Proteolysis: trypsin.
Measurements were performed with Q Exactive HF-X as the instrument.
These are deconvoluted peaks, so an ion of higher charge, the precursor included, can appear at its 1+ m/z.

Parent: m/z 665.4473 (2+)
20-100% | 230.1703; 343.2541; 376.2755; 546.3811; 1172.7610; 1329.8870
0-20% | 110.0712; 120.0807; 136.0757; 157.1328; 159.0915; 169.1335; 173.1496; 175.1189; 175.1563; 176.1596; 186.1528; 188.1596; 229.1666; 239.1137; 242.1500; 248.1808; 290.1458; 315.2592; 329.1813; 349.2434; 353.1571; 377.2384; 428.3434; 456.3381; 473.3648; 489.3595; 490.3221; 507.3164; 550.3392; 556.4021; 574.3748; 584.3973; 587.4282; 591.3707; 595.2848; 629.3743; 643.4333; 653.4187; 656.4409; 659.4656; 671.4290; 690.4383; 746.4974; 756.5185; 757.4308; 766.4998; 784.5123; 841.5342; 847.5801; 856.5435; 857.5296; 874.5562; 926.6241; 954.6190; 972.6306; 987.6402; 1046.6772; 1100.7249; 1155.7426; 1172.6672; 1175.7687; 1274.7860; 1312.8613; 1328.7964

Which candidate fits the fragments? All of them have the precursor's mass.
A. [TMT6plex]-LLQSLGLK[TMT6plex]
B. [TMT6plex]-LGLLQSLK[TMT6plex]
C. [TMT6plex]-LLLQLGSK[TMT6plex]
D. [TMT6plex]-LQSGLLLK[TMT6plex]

A ([TMT6plex]-LLQSLGLK[TMT6plex]).

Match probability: 99%
Fragment annotation: prec at 1329.8870 | cleaved tag at 230.1703 | b1 at 343.2541 | y1 at 376.2755 | y3 at 546.3811 | b2 at 456.3381 | a1 at 315.2592 | y5 at 746.4974 | b3 at 584.3973 | y7 at 987.6402 | b4 at 671.4290 | b6 at 841.5342 | y6 at 874.5562 | y4 at 659.4656 | b5 at 784.5123 | y2 at 489.3595 | b7 at 954.6190 | y6-NH3 at 857.5296 | a2 at 428.3434 | a3 at 556.4021 | a5 at 756.5185 | a4 at 643.4333 | a7 at 926.6241 | b5-H2O at 766.4998 | int. LQ at 242.1500 | b4-H2O at 653.4187 | int. LQS at 329.1813 | prec-H2O^2+ at 656.4409 | y6-H2O at 856.5435